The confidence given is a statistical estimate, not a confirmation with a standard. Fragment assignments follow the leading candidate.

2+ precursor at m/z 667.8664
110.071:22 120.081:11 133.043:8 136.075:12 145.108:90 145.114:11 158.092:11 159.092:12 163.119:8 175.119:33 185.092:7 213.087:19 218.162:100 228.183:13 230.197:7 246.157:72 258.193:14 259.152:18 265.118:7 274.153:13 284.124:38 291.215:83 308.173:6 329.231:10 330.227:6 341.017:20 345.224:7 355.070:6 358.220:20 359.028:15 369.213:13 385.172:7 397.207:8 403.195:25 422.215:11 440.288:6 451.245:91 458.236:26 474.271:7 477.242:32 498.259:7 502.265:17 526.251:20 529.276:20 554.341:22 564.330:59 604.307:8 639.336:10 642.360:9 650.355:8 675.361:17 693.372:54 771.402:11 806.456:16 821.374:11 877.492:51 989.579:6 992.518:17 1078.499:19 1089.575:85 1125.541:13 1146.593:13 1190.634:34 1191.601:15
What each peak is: 291.215 (y1), 451.245 (y2), 564.330 (y3), 693.372 (y4), 806.456 (y5), 877.492 (y6), 992.518 (y7), 1089.575 (y8), 246.157 (b1), 458.236 (b3), 529.276 (b4), 642.360 (b5), 771.402 (b6), 675.361 (y4-H2O), 218.162 (a1), 185.092 (int. PD-CO), 213.087 (int. PD), 284.124 (int. PDA), 397.207 (int. PDAI), 526.251 (int. PDAIE), 639.336 (int. PDAIEL), 133.043 (immonium C(cam)), 145.108 (cleaved tag)
First choice: (itraq4)-TPDAIELC(cam)K(itraq4), near certain
Modified residues: an iTRAQ 4-plex tag on the N-terminus, carbamidomethylation on C8 and an iTRAQ 4-plex tag on K9
Formula: C52[13C]6H99N13[15N]2O18S
Monoisotopic mass: 1333.7155 Da
Protein: Acetyl-coenzyme A transporter 1 (Slc33a1, Q99J27)
Neutral mass: 1333.718 Da

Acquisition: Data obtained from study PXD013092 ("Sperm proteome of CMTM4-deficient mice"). Sampled organism(s): Mus musculus. Experimental condition: material: sperm; itraq mix: Cmtm4 knockout and wild type. The proteins had been digested by trypsin. Spectrometer: Q Exactive.